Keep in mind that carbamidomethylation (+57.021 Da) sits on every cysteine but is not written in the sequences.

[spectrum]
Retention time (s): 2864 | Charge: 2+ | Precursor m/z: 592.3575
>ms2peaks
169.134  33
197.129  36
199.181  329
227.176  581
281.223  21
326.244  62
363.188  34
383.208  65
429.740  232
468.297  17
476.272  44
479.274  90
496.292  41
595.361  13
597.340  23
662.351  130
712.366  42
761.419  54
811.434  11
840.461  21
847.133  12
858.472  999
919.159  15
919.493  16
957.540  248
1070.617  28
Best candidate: LLVPVWITDK
Estimated confidence: 0.99
Modified residues: none; Monoisotopic mass: 1182.7012 Da; Error: -0.7 ppm; Share of listed intensity explained: 97%; Cleavages seen: 7 of 9; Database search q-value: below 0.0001; Stretches of unproven order: T8-K10
Annotation:
- y3, 363.188
- y4, 476.272
- y5, 662.351
- y6, 761.419
- y7, 858.472
- y7++, 429.740
- y8, 957.540
- y8++, 479.274
- y9, 1070.617
- b2, 227.176
- b3, 326.244
- y7-H2O, 840.461
- a2, 199.181
- internal VP-CO, 169.134
- internal VP, 197.129
- internal PVW, 383.208
- internal PVWI, 496.292
- internal PVWIT, 597.340
- internal PVWITD, 712.366

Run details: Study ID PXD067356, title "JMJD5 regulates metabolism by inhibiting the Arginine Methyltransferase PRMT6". The study's record names Homo sapiens and Mus musculus. Sample details: genotype: JMJD5 catalytically dead mutant. Proteolytic enzyme: trypsin. Spectra from Orbitrap Fusion Lumos, fragmentation method HCD.